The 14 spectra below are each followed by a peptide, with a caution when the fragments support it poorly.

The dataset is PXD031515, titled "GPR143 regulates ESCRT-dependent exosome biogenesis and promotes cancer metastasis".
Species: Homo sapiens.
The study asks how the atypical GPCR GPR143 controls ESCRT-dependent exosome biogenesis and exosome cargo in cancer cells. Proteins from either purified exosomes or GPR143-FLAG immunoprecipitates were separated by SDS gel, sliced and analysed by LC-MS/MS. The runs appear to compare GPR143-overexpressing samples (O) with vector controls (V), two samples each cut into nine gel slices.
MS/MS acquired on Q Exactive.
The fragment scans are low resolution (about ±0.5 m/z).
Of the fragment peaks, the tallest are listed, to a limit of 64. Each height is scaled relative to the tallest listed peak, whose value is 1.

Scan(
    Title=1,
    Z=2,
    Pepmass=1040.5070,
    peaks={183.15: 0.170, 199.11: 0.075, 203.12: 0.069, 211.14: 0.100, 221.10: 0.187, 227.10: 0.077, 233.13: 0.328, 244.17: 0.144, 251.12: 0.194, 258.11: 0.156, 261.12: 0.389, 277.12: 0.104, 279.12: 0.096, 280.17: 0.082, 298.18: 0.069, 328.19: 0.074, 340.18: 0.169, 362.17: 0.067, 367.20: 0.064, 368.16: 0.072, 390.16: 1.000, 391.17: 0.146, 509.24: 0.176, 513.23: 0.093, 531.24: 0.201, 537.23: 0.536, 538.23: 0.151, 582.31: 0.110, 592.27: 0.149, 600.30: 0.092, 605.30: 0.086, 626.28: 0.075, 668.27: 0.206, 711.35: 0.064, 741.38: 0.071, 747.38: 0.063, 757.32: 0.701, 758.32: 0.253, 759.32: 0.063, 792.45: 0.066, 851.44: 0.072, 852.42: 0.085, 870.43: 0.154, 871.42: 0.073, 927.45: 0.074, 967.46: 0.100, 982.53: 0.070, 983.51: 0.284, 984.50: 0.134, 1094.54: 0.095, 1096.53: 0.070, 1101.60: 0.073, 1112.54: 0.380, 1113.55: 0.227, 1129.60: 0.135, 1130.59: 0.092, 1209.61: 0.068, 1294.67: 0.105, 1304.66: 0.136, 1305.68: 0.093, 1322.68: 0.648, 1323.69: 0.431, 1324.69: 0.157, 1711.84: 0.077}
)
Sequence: no reliable match

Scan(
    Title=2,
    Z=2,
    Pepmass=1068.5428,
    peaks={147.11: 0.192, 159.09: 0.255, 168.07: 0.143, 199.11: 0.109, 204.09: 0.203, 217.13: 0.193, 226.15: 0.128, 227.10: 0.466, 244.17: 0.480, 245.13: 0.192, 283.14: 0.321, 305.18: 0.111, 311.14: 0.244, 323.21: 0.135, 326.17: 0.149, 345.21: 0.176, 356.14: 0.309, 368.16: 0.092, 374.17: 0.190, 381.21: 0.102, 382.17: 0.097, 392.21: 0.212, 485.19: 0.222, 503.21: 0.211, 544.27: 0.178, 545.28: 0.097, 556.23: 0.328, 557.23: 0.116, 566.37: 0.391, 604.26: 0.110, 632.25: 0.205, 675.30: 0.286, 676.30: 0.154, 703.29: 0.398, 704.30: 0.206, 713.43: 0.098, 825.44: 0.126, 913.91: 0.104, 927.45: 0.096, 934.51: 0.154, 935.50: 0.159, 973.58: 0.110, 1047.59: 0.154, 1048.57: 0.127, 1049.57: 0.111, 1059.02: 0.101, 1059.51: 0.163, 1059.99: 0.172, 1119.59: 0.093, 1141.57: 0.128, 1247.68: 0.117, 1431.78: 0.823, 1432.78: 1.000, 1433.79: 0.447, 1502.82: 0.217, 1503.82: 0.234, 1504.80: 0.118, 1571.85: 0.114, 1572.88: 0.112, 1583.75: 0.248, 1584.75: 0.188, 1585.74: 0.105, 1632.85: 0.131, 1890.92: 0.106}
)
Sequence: unidentified

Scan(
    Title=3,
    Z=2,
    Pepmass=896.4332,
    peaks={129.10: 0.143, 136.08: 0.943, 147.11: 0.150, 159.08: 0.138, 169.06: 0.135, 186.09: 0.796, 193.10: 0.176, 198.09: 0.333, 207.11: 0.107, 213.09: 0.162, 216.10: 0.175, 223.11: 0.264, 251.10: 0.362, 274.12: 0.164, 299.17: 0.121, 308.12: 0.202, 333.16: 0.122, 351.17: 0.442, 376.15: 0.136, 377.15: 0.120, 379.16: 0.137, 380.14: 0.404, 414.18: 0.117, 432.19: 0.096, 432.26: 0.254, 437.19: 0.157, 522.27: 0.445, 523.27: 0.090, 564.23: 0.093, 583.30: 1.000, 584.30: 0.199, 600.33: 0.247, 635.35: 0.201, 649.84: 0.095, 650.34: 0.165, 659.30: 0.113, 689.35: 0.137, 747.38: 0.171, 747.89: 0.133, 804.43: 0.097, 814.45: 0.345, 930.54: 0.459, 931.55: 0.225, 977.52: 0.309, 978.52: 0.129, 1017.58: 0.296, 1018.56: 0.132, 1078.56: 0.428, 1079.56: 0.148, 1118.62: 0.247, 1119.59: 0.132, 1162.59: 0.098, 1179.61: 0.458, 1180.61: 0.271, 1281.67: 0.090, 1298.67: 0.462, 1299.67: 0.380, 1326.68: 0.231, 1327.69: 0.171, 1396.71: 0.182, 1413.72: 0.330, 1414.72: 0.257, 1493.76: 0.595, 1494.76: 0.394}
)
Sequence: none found

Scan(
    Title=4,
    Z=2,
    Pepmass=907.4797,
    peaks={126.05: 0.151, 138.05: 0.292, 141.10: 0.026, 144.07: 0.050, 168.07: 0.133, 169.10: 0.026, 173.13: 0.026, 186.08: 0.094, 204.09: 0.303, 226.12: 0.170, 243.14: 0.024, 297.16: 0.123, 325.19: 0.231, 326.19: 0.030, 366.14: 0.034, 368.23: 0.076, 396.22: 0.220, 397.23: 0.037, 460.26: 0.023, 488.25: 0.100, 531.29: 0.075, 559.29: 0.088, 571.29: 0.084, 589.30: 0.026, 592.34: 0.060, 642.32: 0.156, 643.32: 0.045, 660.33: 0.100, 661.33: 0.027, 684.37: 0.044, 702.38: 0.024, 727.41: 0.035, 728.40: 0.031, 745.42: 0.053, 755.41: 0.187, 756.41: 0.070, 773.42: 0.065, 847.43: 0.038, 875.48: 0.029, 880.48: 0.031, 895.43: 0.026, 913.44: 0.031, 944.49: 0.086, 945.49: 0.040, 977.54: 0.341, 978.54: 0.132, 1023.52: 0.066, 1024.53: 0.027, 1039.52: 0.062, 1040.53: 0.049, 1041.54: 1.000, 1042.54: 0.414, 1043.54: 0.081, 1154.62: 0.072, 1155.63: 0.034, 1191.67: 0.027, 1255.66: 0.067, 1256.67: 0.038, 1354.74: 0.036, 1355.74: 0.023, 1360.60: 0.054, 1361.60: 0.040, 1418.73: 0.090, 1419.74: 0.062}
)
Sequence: not identified

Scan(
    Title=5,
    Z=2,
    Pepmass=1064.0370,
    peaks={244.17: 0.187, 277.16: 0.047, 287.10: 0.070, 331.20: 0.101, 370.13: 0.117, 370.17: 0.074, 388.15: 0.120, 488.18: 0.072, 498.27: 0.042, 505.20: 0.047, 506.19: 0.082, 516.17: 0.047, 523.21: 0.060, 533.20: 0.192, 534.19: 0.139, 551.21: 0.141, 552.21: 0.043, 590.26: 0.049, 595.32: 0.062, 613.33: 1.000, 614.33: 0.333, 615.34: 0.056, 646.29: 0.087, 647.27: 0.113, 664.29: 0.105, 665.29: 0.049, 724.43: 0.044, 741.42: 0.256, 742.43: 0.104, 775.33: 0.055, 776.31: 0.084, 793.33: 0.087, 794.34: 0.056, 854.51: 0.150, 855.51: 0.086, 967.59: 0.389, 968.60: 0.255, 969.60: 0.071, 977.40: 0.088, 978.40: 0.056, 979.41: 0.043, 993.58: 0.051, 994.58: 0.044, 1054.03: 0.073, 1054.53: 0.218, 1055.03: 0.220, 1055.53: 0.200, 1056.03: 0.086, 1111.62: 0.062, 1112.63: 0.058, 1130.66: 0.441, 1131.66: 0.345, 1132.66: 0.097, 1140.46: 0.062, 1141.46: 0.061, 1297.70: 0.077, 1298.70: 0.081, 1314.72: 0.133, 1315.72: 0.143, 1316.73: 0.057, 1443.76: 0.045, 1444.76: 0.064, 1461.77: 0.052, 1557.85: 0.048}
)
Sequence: not identified

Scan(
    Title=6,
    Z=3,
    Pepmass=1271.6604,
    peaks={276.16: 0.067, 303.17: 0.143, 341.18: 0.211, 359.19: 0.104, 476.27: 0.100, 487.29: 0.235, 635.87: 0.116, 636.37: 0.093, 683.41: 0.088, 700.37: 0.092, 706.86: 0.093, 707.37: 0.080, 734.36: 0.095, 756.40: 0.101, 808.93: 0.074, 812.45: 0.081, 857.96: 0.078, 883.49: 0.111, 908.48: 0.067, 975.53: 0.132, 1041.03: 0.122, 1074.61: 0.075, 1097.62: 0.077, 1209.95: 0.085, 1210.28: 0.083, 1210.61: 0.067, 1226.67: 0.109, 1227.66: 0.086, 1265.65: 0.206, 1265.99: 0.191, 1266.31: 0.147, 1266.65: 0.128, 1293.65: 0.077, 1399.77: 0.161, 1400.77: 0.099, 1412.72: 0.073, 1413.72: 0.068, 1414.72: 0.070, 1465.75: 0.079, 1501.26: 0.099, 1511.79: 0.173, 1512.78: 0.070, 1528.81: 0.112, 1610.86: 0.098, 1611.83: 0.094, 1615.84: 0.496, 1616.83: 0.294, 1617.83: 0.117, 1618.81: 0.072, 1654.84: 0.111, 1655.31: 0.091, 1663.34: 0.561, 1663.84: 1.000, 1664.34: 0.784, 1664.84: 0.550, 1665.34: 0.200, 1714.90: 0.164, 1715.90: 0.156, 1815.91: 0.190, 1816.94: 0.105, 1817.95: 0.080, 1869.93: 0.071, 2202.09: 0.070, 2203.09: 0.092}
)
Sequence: unassigned

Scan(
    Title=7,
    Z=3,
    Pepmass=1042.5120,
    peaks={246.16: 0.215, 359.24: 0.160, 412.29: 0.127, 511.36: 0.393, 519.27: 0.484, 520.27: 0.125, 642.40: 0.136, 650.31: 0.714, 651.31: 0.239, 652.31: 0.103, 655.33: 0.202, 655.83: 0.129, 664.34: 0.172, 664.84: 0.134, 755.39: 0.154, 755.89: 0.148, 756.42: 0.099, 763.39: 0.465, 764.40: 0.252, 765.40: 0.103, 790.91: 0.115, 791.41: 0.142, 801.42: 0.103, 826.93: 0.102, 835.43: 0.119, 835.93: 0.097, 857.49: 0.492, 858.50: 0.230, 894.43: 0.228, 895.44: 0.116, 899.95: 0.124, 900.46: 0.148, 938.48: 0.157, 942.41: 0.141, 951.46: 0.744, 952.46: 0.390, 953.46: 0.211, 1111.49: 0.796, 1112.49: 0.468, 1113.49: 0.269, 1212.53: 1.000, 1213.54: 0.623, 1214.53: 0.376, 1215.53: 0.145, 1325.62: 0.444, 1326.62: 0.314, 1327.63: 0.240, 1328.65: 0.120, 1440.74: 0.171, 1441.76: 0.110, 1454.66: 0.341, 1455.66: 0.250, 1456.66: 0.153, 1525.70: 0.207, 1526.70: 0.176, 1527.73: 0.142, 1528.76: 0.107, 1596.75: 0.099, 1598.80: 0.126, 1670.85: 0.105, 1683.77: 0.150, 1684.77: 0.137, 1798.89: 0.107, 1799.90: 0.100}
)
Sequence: no confident match

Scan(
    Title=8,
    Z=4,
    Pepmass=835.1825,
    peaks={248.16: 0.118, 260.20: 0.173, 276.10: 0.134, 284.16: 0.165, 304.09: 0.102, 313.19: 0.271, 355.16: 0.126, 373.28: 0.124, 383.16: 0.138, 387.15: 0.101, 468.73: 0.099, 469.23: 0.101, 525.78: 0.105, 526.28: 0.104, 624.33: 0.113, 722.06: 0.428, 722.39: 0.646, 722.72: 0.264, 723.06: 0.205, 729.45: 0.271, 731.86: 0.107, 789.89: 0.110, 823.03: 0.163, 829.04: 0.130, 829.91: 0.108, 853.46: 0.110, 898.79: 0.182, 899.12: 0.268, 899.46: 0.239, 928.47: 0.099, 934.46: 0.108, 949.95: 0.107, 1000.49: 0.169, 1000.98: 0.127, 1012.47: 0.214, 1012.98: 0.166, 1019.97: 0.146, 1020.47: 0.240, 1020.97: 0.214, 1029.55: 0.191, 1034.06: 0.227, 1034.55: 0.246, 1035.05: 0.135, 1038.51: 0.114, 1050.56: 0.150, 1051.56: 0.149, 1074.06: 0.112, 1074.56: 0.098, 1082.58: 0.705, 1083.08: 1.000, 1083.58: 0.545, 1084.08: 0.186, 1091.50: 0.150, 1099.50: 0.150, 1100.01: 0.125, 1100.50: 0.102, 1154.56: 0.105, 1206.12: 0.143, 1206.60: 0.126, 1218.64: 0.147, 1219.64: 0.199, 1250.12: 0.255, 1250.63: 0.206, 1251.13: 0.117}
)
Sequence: none found

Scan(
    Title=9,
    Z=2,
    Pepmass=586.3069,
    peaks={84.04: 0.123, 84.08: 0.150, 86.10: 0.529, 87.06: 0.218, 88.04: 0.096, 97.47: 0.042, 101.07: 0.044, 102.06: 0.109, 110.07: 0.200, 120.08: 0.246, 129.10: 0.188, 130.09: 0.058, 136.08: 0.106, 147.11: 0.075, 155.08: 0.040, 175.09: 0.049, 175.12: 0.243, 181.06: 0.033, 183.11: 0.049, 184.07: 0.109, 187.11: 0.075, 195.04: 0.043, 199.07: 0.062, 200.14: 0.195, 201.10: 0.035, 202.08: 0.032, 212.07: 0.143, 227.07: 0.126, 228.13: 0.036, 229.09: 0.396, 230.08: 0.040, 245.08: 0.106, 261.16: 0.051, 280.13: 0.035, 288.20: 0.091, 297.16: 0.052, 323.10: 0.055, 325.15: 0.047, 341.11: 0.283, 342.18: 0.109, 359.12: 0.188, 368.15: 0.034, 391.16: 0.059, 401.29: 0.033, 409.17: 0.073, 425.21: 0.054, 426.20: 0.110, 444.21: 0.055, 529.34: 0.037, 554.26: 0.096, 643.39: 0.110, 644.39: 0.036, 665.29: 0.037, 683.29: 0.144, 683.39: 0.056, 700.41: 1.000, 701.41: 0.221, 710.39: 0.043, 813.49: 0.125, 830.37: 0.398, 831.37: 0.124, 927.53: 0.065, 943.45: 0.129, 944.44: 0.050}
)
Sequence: no reliable match

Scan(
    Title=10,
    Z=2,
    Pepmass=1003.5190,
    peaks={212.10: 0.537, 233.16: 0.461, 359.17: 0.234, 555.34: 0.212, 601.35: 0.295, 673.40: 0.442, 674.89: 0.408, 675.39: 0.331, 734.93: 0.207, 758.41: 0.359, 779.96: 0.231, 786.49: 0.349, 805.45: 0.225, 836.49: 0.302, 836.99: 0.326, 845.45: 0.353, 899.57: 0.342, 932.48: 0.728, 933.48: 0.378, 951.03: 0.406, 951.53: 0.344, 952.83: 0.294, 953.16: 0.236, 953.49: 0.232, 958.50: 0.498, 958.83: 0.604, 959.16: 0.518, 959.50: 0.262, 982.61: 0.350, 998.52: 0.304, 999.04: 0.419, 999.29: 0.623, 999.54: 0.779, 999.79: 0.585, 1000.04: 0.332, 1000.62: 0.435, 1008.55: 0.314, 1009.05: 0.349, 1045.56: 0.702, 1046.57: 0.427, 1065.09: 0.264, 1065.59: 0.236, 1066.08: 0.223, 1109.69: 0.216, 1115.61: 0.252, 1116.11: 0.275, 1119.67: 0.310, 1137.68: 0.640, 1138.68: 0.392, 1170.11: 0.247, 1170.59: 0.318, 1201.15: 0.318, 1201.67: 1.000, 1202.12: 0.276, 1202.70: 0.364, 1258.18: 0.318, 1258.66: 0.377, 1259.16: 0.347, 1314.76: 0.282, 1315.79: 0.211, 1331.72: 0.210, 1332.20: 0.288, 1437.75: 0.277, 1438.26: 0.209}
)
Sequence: unidentified

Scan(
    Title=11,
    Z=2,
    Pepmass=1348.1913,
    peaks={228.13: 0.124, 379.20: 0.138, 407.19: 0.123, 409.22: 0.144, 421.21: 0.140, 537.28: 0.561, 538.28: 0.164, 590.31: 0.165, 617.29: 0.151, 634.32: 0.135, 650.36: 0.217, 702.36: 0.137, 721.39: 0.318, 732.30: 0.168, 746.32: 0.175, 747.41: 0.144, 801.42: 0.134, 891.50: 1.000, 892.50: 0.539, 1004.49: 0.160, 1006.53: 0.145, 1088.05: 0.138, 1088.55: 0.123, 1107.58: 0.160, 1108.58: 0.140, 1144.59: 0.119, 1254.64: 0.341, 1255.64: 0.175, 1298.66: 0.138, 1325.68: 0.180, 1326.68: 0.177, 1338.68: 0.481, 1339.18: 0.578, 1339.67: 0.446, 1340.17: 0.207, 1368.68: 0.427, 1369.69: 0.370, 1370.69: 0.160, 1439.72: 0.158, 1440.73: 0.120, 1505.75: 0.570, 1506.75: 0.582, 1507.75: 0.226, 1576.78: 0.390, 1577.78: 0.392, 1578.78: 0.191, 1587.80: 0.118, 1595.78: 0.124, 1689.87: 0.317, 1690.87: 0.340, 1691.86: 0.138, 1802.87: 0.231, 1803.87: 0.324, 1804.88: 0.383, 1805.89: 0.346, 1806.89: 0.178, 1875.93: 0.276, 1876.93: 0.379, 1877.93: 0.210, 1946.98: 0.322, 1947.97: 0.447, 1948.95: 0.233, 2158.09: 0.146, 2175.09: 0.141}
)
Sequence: none found

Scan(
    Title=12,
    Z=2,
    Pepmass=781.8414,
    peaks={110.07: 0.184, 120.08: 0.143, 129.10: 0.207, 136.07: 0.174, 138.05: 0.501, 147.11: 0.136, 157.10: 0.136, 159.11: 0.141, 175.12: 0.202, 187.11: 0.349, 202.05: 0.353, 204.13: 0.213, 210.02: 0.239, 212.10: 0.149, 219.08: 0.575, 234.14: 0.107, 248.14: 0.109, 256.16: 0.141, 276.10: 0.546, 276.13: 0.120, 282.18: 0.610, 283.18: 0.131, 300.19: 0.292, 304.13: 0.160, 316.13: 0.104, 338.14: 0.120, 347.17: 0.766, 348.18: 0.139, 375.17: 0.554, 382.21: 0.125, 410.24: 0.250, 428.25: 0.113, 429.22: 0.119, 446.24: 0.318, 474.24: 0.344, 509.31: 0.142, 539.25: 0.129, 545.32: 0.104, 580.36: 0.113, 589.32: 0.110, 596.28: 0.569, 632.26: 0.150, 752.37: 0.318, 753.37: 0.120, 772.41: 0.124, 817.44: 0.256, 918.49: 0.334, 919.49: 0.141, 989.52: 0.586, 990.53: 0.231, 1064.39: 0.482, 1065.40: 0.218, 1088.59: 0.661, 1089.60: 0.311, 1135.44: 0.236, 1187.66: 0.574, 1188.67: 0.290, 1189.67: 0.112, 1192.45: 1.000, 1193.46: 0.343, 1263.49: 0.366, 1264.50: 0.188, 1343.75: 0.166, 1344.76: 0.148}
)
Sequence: [Acetyl]-QELS[Phospho]T[Phospho]QISVVEK
Match confidence: 0.40
Alternative assignments: [Acetyl]-QELS[Phospho]TQIS[Phospho]VVEK (0.35); [Acetyl]-QELST[Phospho]QIS[Phospho]VVEK (0.20)
The site of the modification is ambiguous.
Annotated peaks, assuming the first:
ion	m/z
y(1)-H2O+	129.10
y(1)+	147.11
y(2)+	276.10
b(2)+	300.19
y(6)++	338.14
y(3)+	375.17
y(4)+	474.24
y(10)++	632.26
y(10)+	1263.49
y(10)+ 13C	1264.50

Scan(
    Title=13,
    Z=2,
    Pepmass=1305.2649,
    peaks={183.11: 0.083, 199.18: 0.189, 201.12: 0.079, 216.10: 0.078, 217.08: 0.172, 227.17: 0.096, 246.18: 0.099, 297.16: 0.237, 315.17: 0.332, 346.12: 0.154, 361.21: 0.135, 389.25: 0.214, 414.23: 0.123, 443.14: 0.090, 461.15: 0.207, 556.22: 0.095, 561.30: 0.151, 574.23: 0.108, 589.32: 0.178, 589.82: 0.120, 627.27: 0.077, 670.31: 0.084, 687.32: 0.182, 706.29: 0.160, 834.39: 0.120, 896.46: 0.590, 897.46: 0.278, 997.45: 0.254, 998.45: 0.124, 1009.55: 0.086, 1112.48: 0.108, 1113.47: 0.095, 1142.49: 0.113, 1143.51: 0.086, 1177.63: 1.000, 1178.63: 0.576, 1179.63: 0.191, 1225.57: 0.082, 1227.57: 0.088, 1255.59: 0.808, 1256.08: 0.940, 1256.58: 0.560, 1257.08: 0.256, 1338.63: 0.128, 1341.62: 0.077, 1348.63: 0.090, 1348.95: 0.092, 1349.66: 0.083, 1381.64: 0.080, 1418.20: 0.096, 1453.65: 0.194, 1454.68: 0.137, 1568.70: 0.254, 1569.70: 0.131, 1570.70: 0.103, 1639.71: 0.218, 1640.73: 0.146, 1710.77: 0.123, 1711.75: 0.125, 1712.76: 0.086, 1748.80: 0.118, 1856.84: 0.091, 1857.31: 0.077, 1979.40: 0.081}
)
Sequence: none found

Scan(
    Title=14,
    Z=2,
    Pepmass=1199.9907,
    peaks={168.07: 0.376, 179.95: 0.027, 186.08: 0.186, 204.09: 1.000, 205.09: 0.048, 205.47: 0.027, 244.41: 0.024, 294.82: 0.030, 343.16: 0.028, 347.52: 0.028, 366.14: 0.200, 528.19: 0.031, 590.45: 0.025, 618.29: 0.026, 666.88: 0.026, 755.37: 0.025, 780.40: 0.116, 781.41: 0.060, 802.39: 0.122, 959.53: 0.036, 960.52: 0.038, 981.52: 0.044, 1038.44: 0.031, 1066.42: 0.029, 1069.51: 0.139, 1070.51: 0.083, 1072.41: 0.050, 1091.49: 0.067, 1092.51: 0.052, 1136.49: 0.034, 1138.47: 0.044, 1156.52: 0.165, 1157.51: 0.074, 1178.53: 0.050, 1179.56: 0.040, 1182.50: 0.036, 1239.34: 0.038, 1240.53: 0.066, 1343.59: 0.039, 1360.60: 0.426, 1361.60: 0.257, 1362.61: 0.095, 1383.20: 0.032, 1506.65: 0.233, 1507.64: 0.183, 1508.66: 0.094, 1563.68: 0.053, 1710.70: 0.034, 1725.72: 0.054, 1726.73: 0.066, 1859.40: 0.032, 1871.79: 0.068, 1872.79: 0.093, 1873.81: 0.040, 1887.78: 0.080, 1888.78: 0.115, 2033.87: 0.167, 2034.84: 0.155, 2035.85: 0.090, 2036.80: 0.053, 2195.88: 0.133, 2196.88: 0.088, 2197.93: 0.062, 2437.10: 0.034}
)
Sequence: no confident match